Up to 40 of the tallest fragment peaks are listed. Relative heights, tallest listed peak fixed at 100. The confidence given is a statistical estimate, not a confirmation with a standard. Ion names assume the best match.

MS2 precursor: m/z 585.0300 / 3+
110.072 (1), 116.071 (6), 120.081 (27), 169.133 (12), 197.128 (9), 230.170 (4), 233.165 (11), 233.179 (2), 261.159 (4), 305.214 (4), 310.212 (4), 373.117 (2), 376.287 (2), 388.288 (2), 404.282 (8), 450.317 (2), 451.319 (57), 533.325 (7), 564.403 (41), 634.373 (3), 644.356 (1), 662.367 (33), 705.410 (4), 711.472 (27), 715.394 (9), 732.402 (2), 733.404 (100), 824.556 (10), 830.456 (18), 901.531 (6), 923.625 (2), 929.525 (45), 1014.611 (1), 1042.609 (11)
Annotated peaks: [(733.404, "b4"), (451.319, "y1"), (929.525, "b6"), (564.403, "y2"), (662.367, "b3"), (711.472, "y3"), (120.081, "imm(F)"), (830.456, "b5"), (169.133, "internal-PV-CO"), (1042.609, "b7"), (233.165, "internal-LF-CO"), (824.556, "y4"), (197.128, "internal-PV"), (715.394, "b4-H2O"), (404.282, "b1"), (533.325, "b2"), (901.531, "a6"), (261.159, "internal-LF"), (705.410, "a4"), (310.212, "internal-PVL"), (305.214, "cleaved tag"), (634.373, "a3"), (376.287, "a1"), (923.625, "y5"), (644.356, "b3-H2O"), (1014.611, "a7")]
Potential peptides: {"(tmtpro)-VEEAPVLFLK(tmtpro)": "very high"}
Modifications: a TMTpro tag on the N-terminus and a TMTpro tag on K10; Chemical formula: C71[13C]14H139N13[15N]4O21; Error: -0.0 ppm; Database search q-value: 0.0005; Protein match: non-specific serine/threonine protein kinase (LOC103055966, A0A9F2RC33); Species: Python bivittatus; Observed mass: 1752.068 Da; Residues the ladder does not order: none

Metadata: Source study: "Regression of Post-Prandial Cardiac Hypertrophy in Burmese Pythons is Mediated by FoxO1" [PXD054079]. Biological source: Python bivittatus. Recorded for this sample: material: heart ventricle tissue; mixed: pooled feeding timepoints (TMT multiplex). The proteins were cleaved with trypsin. The mass spectrometer was Q Exactive HF-X. Fragment m/z values are singly charged equivalents where a charge could be assigned, and as recorded otherwise.